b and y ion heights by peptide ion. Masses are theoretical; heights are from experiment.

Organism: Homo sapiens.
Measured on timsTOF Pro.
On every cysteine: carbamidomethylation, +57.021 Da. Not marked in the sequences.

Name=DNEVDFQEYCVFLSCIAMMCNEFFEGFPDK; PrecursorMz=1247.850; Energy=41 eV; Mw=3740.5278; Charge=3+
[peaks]
262.140, 415 "y2"
359.120, 245 "b3"
359.193, 1000 "y3"
506.261, 610 "y4"
563.282, 283 "y5"
720.284, 296 "b6"
848.342, 271 "b7"
1520.618, 465 "y12"

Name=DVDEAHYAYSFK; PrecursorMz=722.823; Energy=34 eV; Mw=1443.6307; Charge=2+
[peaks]
294.181, 440 "y2"
330.130, 632 "b3"
381.213, 373 "y3"
459.172, 93 "b4"
530.209, 130 "b5"
544.277, 285 "y4"
615.314, 466 "y5"
667.268, 316 "b6"
778.377, 1000 "y6"
830.332, 352 "b7"
901.369, 368 "b8"
915.436, 124 "y7"
986.473, 187 "y8"
1064.432, 233 "b9"
1115.516, 264 "y9"
1230.543, 212 "y10"

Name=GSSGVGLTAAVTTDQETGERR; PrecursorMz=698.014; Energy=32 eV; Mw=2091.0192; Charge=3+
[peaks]
289.114, 594 "b4"
388.183, 581 "b5"
438.220, 1000 "y7^2"
546.257, 147 "y9^2"
681.834, 832 "y12^2"
717.353, 581 "y13^2"
852.929, 644 "y16^2"
875.433, 657 "y7"

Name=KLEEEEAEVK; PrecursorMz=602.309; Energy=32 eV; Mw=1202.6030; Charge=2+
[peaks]
242.186, 477 "b2"
246.181, 500 "y2"
371.229, 558 "b3"
375.224, 558 "y3"
500.271, 616 "b4"
575.304, 1000 "y5"
629.314, 593 "b5"
704.346, 768 "y6"
758.357, 535 "b6"
958.436, 407 "b8"
962.431, 709 "y8"
1057.505, 651 "b9"
1075.515, 604 "y9"

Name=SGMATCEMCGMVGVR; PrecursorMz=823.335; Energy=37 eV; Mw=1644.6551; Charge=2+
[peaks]
274.187, 417 "y2"
276.101, 759 "b3"
331.209, 468 "y3"
347.138, 481 "b4"
430.277, 639 "y4"
448.186, 486 "b5"
561.318, 366 "y5"
608.217, 139 "b6"
618.339, 1000 "y6"
737.259, 449 "b7"
778.370, 625 "y7"
868.300, 227 "b8"
909.410, 333 "y8"
1028.330, 218 "b9"
1038.453, 292 "y9"
1085.352, 42 "b10"
1198.484, 231 "y10"
1216.392, 259 "b11"
1299.531, 259 "y11"
1315.461, 287 "b12"
1370.568, 278 "y12"

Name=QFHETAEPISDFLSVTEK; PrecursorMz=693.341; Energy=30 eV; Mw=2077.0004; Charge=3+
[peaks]
276.155, 374 "y2"
357.664, 856 "b6^2"
377.203, 545 "y3"
412.232, 437 "y7^2"
413.193, 369 "b3"
422.185, 414 "b7^2"
470.712, 1000 "b8^2"
476.271, 585 "y4"
513.261, 478 "y9^2"
527.254, 396 "b9^2"
542.236, 216 "b4"
563.304, 504 "y5"
570.770, 518 "b10^2"
618.330, 590 "y11^2"
628.283, 369 "b11^2"
643.283, 275 "b5"
676.388, 374 "y6"
682.851, 288 "y12^2"
701.817, 342 "b12^2"
714.321, 428 "b6"
801.875, 284 "b14^2"
823.456, 365 "y7"
843.363, 347 "b7"
851.410, 257 "b15^2"
938.483, 324 "y8"
940.416, 351 "b8"
1025.515, 338 "y9"
1053.500, 216 "b9"
1140.532, 185 "b10"
1235.652, 257 "y11"

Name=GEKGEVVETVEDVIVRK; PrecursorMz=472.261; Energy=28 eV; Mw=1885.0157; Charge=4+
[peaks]
315.166, 678 "b3"
402.282, 241 "y3"
501.230, 299 "b5"
515.366, 218 "y4"
600.299, 1000 "b6"
699.367, 356 "b7"
729.462, 471 "y6"
858.504, 988 "y7"
957.573, 701 "y8"

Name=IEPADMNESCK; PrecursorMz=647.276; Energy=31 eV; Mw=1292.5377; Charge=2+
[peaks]
243.134, 765 "b2"
394.175, 537 "y3"
523.218, 396 "y4"
526.251, 543 "b5"
637.261, 403 "y5"
768.302, 376 "y6"
883.328, 1000 "y7"
954.366, 248 "y8"
1051.418, 745 "y9"
1180.461, 349 "y10"

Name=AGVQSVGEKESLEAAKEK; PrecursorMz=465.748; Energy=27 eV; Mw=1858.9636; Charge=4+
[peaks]
338.187, 645 "y6^2"
356.193, 621 "b4"
404.250, 541 "y3"
475.287, 661 "y4"
546.325, 734 "y5"
631.335, 984 "y11^2"
659.846, 1000 "y12^2"
675.367, 661 "y6"
728.357, 444 "b8"
752.896, 839 "y14^2"
816.926, 653 "y15^2"
857.436, 419 "b17^2"

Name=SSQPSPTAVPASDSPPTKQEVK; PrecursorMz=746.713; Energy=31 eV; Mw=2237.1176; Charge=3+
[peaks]
692.359, 642 "y13^2"
777.412, 383 "y15^2"
829.478, 317 "y7"
876.462, 592 "y17^2"
919.978, 567 "y18^2"
968.505, 1000 "y19^2"

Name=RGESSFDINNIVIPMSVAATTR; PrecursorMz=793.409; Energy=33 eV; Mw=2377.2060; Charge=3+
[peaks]
467.245, 1000 "y9^2"
519.289, 382 "y5"
523.787, 450 "y10^2"
560.755, 530 "b10^2"
617.297, 606 "b11^2"
618.357, 205 "y6"
664.305, 257 "b6"
705.389, 309 "y7"
779.332, 157 "b7"
836.429, 209 "y8"
837.419, 145 "b15^2"
892.416, 233 "b8"
933.482, 253 "y9"
1006.459, 217 "b9"
1046.566, 181 "y10"
1120.502, 249 "b10"
1145.635, 193 "y11"